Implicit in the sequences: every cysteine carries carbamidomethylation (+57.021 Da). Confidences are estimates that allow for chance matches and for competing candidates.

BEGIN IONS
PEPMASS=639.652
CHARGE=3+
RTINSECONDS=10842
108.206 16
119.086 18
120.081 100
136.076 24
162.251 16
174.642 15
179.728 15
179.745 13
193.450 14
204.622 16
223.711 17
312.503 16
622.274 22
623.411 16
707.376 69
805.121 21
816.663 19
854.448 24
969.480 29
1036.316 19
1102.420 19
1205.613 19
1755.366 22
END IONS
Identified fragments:
707.38 y6
854.45 y7 +F
969.48 y8 +D
622.27 b5
120.08 immonium F
136.08 immonium Y
Candidate sequences:
- YEDTLVVQDFGNIFTR - highly likely, 90%
Chemical formula: C87H129N21O28; Calculated mass: 1915.9316 Da; Share of listed intensity explained: 48%; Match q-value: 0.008; Protein: Lysosomal protective protein (Ctsa, P16675); Protein positions: 286-301; Neutral mass: 1915.934 Da; Order not fixed by the main ion series: Y1-L5, V6-Q8, G11-R16

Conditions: Sampled organism(s): Mus musculus. Conditions of this sample: material: cerebrospinal fluid; time: adult. Cleaved with trypsin. Fragmentation by HCD; spectra measured on Q Exactive.